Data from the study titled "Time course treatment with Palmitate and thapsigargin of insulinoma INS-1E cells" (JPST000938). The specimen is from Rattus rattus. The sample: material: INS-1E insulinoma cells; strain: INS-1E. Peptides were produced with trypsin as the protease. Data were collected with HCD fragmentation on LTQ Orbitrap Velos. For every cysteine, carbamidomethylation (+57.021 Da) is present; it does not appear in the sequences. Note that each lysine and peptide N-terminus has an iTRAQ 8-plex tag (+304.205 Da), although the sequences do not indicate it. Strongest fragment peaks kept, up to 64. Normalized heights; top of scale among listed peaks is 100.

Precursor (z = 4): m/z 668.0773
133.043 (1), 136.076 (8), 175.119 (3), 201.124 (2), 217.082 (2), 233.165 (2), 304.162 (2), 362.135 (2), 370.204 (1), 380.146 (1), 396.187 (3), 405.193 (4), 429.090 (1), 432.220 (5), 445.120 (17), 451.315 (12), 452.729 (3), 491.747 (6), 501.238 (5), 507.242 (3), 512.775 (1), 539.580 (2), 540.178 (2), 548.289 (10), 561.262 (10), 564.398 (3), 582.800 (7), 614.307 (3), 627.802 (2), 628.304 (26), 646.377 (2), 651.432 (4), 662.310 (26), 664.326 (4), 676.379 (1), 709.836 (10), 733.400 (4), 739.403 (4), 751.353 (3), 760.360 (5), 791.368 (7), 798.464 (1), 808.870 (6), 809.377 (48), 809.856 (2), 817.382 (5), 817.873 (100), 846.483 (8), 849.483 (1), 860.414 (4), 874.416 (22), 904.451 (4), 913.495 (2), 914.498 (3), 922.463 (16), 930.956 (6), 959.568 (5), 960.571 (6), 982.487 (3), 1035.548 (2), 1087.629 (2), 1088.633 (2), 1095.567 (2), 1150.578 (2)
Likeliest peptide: RYDQDLCYTDILFTEQER (99%)
PTMs: only the fixed ones
Molecular formula: C109[13C]7H177N30[15N]O39S
Precursor error: +2.1 ppm
Explained intensity: 75%
Bond coverage: 14 of 17
Protein match: 116 kDa U5 small nuclear ribonucleoprotein component (Eftud2, F1LM66)
Residues: 157-174
Neutral mass: 2668.280 Da
Ion assignments:
- imm(C(cam)), 133.04
- imm(Y), 136.08
- y1, 175.12
- internal TD, 217.08
- y2, 304.16
- internal YTD-18, 362.14
- b3^2+, 370.20
- internal YTD, 380.15
- y6-18^2+, 396.19
- y6^2+, 405.19
- y3, 432.22
- y7-18^2+, 452.73
- b5^2+, 491.75
- internal CYTD, 540.18
- b6^2+, 548.29
- y4, 561.26
- b7^2+, 628.30
- y5, 662.31
- b8^2+, 709.84
- b3, 739.40
- b9-18^2+, 751.35
- b9^2+, 760.36
- y6-18, 791.37
- b10-18^2+, 808.87
- y6, 809.38
- b10^2+, 817.87
- b11^2+, 874.42
- y7-18, 904.45
- y7, 922.46
- b12^2+, 930.96
- b5, 982.49
- y8, 1035.55
- b6, 1095.57
- y9, 1150.58
Probably co-isolated: ELEGLLQDM(+15.99)SIK (3+), giving y1 451.32, y2 564.40, y3 651.43, b3 676.38, b4 733.40, y4 798.46, b5 846.48, y5 913.50, b6 959.57, b7 1087.63